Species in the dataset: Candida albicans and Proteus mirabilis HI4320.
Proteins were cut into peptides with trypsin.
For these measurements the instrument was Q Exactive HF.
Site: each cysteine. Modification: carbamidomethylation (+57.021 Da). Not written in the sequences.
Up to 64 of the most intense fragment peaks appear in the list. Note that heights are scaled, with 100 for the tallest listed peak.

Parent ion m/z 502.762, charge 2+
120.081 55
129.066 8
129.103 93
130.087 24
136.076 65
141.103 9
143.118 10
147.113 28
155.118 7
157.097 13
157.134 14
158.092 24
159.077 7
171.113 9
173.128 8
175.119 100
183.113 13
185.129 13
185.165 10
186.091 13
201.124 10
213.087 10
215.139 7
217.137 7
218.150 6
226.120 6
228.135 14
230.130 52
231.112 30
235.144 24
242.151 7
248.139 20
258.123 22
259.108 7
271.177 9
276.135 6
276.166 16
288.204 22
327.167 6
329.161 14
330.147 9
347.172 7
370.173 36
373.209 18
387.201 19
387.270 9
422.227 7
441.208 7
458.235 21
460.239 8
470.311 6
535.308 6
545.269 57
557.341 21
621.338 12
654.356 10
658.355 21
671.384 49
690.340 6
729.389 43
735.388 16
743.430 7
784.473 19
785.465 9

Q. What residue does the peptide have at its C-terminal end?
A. That is arginine (R).

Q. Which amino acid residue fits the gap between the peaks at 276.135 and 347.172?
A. Gap of 71.037 observed, consistent with residue mass 71.037 for alanine (A).

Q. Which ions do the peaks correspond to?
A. 175.119 = y1, 387.201 = y3, 458.235 = y4, 545.269 = y5, 658.355 = y6, 729.389 = y7, 276.135 = b2, 347.172 = b3, 158.092 = y1-NH3, 370.173 = y3-NH3, 441.208 = y4-NH3, 258.123 = b2-H2O, 259.108 = b2-NH3, 329.161 = b3-H2O, 330.147 = b3-NH3, 248.139 = a2, 120.081 = immonium F

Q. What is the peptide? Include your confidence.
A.
* QFALSAPDR (confidence 0.99)

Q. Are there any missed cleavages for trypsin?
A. Missed cleavages: none.

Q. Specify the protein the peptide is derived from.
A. N-acetylmuramoyl-L-alanine amidase AmiC (amiC, B4F2F4, Proteus mirabilis), residues 62 to 70.